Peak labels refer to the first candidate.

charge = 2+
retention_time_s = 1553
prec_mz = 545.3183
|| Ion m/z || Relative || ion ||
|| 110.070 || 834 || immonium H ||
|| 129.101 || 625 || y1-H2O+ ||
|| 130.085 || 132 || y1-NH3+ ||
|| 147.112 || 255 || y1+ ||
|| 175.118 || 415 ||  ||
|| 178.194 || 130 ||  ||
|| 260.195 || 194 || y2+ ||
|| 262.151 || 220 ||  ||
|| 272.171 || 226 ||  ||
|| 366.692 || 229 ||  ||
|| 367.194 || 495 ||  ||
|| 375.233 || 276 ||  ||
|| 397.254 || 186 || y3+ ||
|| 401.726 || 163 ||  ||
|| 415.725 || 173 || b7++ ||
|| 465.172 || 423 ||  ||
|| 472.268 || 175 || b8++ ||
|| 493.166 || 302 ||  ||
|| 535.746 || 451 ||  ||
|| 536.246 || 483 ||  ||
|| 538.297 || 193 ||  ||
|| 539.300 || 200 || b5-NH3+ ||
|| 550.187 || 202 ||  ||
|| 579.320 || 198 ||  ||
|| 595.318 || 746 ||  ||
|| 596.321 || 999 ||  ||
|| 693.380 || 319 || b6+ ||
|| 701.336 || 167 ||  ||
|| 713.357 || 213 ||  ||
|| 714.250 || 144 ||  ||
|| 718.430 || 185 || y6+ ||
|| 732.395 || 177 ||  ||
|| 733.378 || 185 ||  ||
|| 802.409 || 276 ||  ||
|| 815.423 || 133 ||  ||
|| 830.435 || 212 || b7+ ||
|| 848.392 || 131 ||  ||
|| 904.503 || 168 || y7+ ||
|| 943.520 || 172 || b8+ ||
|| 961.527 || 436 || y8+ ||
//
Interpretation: KGWALHHLK
Certainty: very strong
Could also be: none
Modifications: none | Formula: C52H80N16O10 | Calculated monoisotopic mass: 1088.6243 Da | Precursor error: -2.1 ppm | Source protein: Protein disulfide isomerase CRELD1 (CRELD1, Q96HD1) | Protein's organism: Homo sapiens | Measured neutral mass: 1088.622 Da | Order not shown by the fragments: A4-H6

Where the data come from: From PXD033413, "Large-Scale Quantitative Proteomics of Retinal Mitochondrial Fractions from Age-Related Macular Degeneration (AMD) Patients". The biological source of the sample is Homo sapiens. Sample conditions: material: retinal pigment epithelium, organelle-enriched fraction; clinical group: early AMD (Minnesota Grading System stage 2). Digestion enzyme: trypsin. Measured on Orbitrap Fusion Lumos.